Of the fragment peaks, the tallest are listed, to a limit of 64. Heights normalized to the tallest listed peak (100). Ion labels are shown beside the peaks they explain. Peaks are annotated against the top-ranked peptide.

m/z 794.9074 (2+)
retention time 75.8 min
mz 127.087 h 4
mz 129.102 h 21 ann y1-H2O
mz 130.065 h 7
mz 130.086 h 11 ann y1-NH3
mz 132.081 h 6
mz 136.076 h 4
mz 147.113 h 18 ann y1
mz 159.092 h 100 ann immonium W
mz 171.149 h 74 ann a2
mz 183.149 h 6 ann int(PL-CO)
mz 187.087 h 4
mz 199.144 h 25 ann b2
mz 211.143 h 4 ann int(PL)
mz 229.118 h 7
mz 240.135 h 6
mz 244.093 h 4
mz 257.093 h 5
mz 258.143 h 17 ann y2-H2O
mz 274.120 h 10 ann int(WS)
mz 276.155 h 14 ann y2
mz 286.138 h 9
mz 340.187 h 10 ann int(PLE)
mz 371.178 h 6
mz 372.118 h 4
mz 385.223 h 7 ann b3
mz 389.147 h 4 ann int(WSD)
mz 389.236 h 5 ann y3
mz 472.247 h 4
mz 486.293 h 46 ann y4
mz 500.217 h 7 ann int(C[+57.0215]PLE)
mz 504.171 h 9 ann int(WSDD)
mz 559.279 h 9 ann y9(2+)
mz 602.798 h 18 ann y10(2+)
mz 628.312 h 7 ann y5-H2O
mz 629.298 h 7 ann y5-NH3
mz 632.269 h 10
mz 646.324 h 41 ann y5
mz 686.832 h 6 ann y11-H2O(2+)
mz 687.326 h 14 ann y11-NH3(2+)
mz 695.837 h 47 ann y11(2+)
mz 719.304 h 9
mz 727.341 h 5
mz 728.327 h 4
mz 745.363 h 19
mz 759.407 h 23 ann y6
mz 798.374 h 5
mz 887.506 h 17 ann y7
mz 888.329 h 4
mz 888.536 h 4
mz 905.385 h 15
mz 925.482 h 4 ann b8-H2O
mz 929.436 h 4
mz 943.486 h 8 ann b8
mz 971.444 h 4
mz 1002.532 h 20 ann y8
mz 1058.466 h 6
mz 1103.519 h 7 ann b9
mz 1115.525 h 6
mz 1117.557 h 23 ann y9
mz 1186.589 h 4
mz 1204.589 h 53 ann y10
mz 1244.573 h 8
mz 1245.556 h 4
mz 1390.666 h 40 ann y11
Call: VVWSDDKIC[+57.0215]PLEK (prob. 0.99)
Mods: carbamidomethylation on C9
Theoretical neutral mass: 1587.7967 Da
Intensity explained: 80%
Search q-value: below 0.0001
Species: Helicobacter cinaedi
Precursor neutral mass: 1587.800 Da

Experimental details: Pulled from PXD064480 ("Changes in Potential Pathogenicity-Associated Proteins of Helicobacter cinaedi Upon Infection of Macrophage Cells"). Sample species: Helicobacter cinaedi CCUG 18818 = ATCC BAA-847. Sample conditions: strain: ATCC BAA-847. The protease here was trypsin. Mass spectrometer: Q Exactive HF.